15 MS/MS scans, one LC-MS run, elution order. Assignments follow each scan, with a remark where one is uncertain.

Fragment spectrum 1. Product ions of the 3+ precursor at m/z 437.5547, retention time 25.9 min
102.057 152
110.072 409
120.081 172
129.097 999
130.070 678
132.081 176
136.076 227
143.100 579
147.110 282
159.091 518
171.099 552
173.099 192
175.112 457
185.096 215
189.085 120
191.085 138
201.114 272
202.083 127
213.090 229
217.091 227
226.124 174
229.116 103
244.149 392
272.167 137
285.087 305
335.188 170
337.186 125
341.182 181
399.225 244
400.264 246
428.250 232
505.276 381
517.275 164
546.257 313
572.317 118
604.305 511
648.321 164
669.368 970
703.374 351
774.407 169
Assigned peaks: 159.091 is immonium W | 335.188 is y6^2 | 337.186 is y9^3 | 341.182 is int. PDK | 400.264 is y3 | 505.276 is y9^2 | 572.317 is y5 | 669.368 is y6
What it could be:
1) WDPDKPGDKPR (0.99)

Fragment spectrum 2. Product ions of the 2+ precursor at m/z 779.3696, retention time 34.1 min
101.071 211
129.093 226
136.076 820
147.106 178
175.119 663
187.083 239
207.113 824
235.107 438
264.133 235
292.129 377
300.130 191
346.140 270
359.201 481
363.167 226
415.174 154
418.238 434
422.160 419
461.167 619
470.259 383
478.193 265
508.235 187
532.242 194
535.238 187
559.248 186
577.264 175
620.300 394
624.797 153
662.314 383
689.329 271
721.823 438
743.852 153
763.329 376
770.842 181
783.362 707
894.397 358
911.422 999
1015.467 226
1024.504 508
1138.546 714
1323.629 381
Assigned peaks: 101.071 is immonium Q | 136.076 is immonium Y | 175.119 is y1 | 207.113 is a2 | 235.107 is b2 | 264.133 is a3 | 292.129 is b3 | 300.130 is int. GQN | 418.238 is y3 | 620.300 is y5 | 624.797 is y10-18^2 | 662.314 is y11^2 | 743.852 is y12^2 | 783.362 is y6 | 894.397 is y7-17 | 911.422 is y7 | 1024.504 is y8 | 1138.546 is y9 | 1323.629 is y11
What it could be:
1) AYGQNIQYSDKDR (0.99)

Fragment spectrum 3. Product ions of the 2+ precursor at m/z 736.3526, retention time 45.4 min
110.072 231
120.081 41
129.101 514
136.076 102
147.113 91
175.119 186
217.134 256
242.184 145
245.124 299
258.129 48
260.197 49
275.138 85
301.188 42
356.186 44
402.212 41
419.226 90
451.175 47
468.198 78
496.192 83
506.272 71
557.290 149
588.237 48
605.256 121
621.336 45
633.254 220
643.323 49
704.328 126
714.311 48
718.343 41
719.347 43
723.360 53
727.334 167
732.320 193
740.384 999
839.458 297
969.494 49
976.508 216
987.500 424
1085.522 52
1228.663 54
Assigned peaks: 110.072 is immonium H | 120.081 is immonium F | 175.119 is y1 | 402.212 is y3-17 | 468.198 is a4 | 496.192 is b4 | 506.272 is y4 | 557.290 is y9^2 | 605.256 is a5 | 633.254 is b5 | 643.323 is y5 | 704.328 is a6 | 714.311 is b6-18 | 723.360 is y6-17 | 732.320 is b6 | 740.384 is y6 | 839.458 is y7 | 976.508 is y8
What it could be:
1) WGDHHVPHSPFR (0.99)

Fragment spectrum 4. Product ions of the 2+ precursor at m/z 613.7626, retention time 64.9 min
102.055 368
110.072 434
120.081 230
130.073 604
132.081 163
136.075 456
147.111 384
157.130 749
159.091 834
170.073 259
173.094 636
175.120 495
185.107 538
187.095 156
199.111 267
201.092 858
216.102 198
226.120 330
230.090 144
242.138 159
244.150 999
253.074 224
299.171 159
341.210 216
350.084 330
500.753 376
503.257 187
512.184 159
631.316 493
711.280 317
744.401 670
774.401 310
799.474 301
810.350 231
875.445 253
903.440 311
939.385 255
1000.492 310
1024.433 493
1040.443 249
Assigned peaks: 102.055 is immonium E | 147.111 is y1 | 159.091 is immonium W | 512.184 is y4 | 711.280 is y6 | 810.350 is y7 | 939.385 is y8 | 1040.443 is y9
What it could be:
1) WTEVAQDC(mmts)TK (0.99)

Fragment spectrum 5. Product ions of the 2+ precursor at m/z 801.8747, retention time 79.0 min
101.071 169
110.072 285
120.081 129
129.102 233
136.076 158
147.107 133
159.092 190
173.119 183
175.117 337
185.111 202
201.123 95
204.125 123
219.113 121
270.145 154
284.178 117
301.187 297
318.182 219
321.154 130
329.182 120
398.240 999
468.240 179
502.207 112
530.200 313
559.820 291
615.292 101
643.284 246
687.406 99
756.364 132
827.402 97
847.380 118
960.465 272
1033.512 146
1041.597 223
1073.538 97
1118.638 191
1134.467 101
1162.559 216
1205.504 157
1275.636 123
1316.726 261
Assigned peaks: 110.072 is immonium H | 129.102 is y1-18 | 136.076 is immonium Y | 301.187 is y3 | 398.240 is y4 | 502.207 is a4 | 530.200 is b4 | 615.292 is a5 | 643.284 is b5 | 756.364 is b6 | 827.402 is b7 | 847.380 is y9 | 960.465 is y10 | 1073.538 is y11 | 1134.467 is b10 | 1205.504 is b11
What it could be:
1) NYDHILATGC(mmts)APPGK (0.99)
Apparently also in the isolation window: TVQIEASTVEIEER, 2+, precursor 802.41. Ions: 175.117 is y1 | 201.123 is b2 | 329.182 is b3 | 1033.512 is y9 | 1162.559 is y10 | 1275.636 is y11

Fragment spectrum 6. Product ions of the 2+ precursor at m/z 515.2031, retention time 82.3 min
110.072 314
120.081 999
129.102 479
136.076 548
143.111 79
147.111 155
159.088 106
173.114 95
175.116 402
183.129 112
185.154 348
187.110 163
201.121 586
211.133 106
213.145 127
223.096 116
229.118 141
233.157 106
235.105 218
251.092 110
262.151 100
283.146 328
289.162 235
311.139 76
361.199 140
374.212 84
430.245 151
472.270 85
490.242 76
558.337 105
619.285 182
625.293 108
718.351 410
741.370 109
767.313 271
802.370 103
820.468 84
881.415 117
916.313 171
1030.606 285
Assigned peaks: 175.116 is y1 | 289.162 is y2 | 767.313 is y6 | 916.313 is y7
What it could be:
1) IC(mmts)TC(mmts)LDNR (0.90)

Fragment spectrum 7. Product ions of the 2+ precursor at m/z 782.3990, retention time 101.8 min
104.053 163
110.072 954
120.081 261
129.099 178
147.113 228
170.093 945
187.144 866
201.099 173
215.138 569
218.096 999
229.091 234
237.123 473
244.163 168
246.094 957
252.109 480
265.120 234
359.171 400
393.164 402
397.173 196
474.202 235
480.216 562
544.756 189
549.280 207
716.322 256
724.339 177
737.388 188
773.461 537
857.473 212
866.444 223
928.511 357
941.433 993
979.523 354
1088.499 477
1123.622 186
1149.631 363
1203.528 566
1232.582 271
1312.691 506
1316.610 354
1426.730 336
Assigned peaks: 110.072 is immonium H | 120.081 is immonium F | 252.109 is b2 | 737.388 is y6 | 866.444 is y7 | 979.523 is y8 | 1149.631 is y10 | 1312.691 is y11 | 1426.730 is y12
What it could be:
1) HNYGILESFTVQR (0.90)

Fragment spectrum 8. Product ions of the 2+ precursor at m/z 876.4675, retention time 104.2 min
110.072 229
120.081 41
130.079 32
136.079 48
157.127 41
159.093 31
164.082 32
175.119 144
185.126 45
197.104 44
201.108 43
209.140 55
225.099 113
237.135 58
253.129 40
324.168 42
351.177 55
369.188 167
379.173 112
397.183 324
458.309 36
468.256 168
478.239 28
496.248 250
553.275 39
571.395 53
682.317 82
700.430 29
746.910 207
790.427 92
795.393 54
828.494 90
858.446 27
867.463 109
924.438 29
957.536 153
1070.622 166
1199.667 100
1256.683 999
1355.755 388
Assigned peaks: 110.072 is immonium H | 175.119 is y1 | 197.104 is int. SH-28 | 209.140 is int. HV-28 | 225.099 is int. SH | 237.135 is int. HV | 324.168 is int. SHV | 369.188 is a4 | 379.173 is b4-18 | 397.183 is b4 | 458.309 is y4 | 468.256 is a5 | 478.239 is b5-18 | 496.248 is b5 | 553.275 is b6 | 571.395 is y5 | 682.317 is b7 | 700.430 is y6 | 746.910 is y13^2 | 790.427 is y14^2 | 795.393 is b8 | 828.494 is y7 | 867.463 is precursor-18^2 | 924.438 is b9 | 957.536 is y8 | 1070.622 is y9 | 1199.667 is y10 | 1256.683 is y11 | 1355.755 is y12
What it could be:
1) ATSHVGEIEQELALVR (0.99)

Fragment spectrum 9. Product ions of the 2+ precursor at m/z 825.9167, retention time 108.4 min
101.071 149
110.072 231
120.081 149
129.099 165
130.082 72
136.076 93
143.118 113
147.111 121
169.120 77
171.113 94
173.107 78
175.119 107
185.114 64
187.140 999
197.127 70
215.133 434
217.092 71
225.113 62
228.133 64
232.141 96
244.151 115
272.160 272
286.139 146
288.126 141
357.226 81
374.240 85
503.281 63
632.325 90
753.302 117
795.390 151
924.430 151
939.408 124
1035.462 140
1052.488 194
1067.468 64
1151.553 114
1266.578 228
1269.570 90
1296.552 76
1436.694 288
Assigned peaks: 101.071 is immonium Q | 136.076 is immonium Y | 147.111 is y1 | 197.127 is b2-18 | 272.160 is b3 | 286.139 is int. GLD | 374.240 is y3 | 503.281 is y4 | 632.325 is y5 | 795.390 is y6 | 924.430 is y7 | 1035.462 is y8-17 | 1052.488 is y8 | 1151.553 is y9 | 1266.578 is y10 | 1436.694 is y12
What it could be:
1) TIGLDVQEYEENLK (0.99)

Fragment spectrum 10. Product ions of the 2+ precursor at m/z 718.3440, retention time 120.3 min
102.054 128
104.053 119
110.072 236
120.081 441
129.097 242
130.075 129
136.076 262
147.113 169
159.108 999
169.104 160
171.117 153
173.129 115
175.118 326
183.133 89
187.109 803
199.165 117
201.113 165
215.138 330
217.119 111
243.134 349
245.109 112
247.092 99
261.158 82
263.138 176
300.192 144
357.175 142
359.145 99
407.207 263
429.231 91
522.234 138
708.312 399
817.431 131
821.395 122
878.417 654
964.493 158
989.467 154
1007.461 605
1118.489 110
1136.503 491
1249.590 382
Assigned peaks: 102.054 is immonium E | 104.053 is immonium M | 175.118 is y1 | 187.109 is b2 | 215.138 is int. LE-28 | 243.134 is int. LE | 300.192 is b3 | 407.207 is y3 | 429.231 is b4 | 522.234 is y4 | 708.312 is y5 | 821.395 is y6 | 878.417 is y7 | 1007.461 is y8 | 1118.489 is y9-18 | 1136.503 is y9 | 1249.590 is y10
What it could be:
1) SVLEEGLWDTMR (0.90)

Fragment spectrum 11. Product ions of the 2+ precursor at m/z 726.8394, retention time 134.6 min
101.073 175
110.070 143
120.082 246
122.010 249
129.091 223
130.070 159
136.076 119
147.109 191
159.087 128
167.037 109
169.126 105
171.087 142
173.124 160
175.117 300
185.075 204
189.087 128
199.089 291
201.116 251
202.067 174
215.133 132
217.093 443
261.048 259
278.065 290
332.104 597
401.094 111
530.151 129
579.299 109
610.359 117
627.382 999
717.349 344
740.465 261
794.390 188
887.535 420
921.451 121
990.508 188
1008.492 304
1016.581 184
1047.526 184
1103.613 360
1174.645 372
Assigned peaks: 189.087 is a2 | 332.104 is b3 | 579.299 is y5 | 921.451 is y8 | 1008.492 is y9
What it could be:
1) TDDLSNEVC(mmts)AVLK (0.90)
Apparently also in the isolation window: QC(mmts)ASEFIPLLER, 2+, precursor 726.35. Ions: 278.065 is b2 | 627.382 is y5 | 740.465 is y6 | 887.535 is y7 | 1016.581 is y8 | 1103.613 is y9 | 1174.645 is y10

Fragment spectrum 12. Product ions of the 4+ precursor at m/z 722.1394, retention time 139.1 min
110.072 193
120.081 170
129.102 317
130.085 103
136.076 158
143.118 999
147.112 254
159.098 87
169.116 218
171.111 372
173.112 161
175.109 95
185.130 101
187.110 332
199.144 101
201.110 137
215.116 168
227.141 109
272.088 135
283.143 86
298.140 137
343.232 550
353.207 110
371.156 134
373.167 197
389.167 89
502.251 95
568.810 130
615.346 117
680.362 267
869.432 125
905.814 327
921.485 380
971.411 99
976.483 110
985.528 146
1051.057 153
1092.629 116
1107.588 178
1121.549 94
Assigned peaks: 110.072 is immonium H | 129.102 is y1-18 | 130.085 is y1-17 | 136.076 is immonium Y | 143.118 is a2 | 147.112 is y1 | 171.111 is b2 | 298.140 is int. PEA | 343.232 is y3 | 373.167 is b4 | 389.167 is int. VDSS | 615.346 is y11^2 | 905.814 is y25^3 | 921.485 is y17^2 | 985.528 is y18^2 | 1051.057 is y19^2 | 1092.629 is y10 | 1107.588 is y20^2
What it could be:
1) AVDSSVLLMKPEADLSHSSVYSLLPVK (0.90)

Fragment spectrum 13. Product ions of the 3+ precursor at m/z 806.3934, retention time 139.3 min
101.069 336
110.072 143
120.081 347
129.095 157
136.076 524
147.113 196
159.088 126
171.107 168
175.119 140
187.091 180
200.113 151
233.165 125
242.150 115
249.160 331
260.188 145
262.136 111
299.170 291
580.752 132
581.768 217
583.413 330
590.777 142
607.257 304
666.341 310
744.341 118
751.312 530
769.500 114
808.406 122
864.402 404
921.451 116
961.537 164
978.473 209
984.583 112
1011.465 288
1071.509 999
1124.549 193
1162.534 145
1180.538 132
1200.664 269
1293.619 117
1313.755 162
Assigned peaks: 110.072 is immonium H | 120.081 is immonium F | 147.113 is y1 | 262.136 is y2 | 581.768 is b11-18^2 | 590.777 is b11^2 | 607.257 is y5 | 666.341 is b6 | 751.312 is y7 | 864.402 is y8 | 1011.465 is y9 | 1124.549 is y10 | 1162.534 is b11-18 | 1180.538 is b11 | 1293.619 is b12
What it could be:
1) GQMIHVPESNSILFLGSPC(mmts)VDK (0.90)
Apparently also in the isolation window: VAQLDTSQWPLLLK, 2+, precursor 806.46. Ions: 299.170 is b3 | 769.500 is y6 | 984.583 is y8 | 1200.664 is y10 | 1313.755 is y11

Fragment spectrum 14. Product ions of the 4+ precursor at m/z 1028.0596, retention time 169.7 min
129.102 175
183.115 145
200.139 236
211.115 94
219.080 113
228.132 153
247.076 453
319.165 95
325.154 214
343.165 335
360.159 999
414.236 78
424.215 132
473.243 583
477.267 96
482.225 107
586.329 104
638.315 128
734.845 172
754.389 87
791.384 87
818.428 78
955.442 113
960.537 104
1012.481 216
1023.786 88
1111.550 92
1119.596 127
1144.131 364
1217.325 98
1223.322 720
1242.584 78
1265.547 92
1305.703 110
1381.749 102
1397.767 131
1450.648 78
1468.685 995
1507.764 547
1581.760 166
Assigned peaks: 129.102 is y1-18 | 200.139 is a2 | 228.132 is b2 | 325.154 is b3-18 | 343.165 is b3 | 424.215 is b4-18 | 477.267 is y5 | 754.389 is y15^2 | 818.428 is y16^2 | 955.442 is y9 | 1023.786 is precursor-17^4 | 1119.596 is y33^3 | 1144.131 is y22^2 | 1223.322 is y36^3 | 1305.703 is y25^2 | 1397.767 is y27^2 | 1507.764 is y15
What it could be:
1) QVDVPTLTGSFGILASHVPTLQVLKPGVVTVYAEDGTATK (0.90)

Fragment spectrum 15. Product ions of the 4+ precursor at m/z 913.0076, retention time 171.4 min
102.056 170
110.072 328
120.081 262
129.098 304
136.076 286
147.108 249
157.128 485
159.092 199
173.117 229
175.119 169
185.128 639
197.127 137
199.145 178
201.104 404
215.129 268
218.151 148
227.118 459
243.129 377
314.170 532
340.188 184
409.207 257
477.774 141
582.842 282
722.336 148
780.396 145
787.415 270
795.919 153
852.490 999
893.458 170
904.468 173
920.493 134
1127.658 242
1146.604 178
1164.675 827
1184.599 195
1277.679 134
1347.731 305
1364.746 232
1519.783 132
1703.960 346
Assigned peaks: 102.056 is immonium E | 110.072 is immonium H | 185.128 is b2 | 218.151 is y2 | 314.170 is b3 | 340.188 is int. EIP | 477.774 is y9^2 | 582.842 is y11^2 | 787.415 is b14-17^2 | 795.919 is b14^2 | 852.490 is y16^2 | 1164.675 is y11 | 1703.960 is y16
What it could be:
1) IAELEMGLLHLQQNIEIPEISLPIHATITNVAK (0.60)
2) none of these (0.40)

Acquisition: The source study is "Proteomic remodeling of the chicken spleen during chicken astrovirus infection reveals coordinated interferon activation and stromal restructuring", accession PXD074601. The sample was prepared from Gallus gallus. The study asks how chicken astrovirus infection, linked to white chick syndrome, changes the spleen proteome. Twenty-one-day-old specific-pathogen-free White Leghorn chickens were orally infected with the virus or given PBS, and spleens taken 4 days later were compared by label-free quantitative proteomics and integrated with earlier RNA-seq data. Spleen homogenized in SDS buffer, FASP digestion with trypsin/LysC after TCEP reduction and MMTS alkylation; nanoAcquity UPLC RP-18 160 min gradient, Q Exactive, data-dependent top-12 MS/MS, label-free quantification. Sample details: strain: specific-pathogen-free White Leghorn; material: spleen; time: 4 days post-infection. The enzyme used for digestion was trypsin. For these measurements the instrument was Q Exactive.